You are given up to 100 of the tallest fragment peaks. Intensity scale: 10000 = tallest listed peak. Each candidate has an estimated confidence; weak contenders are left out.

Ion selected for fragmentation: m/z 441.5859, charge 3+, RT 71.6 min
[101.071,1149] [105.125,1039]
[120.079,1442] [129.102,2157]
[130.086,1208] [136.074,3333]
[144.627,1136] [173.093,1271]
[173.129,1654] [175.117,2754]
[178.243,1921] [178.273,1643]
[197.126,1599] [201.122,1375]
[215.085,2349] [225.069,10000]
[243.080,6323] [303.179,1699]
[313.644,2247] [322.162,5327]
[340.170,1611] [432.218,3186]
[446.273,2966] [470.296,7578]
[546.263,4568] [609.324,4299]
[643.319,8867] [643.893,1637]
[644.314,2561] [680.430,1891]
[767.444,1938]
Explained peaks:
ion	m/z
y1 +R	175.12
y3 +AG	303.18
y4 +E	432.22
y5 +N	546.26
y6 +P	643.32
y6 2+	322.16
b4	470.30
b6 +PL	680.43
b8 2+ +PN	446.27
y6-NH3 2+	313.64
Peptide call: KVEIPLPNEAGR
Match confidence: almost certain
PTMs: none
Molecular formula: C58H99N17O18
Calculated monoisotopic mass: 1321.7354 Da
Error: +0.4 ppm
Intensity explained: 44%
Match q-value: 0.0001

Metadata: Conditions of this sample: organism: Saccharomyces cerevisiae. Proteins were subjected to digestion with trypsin. The fragments were produced by HCD.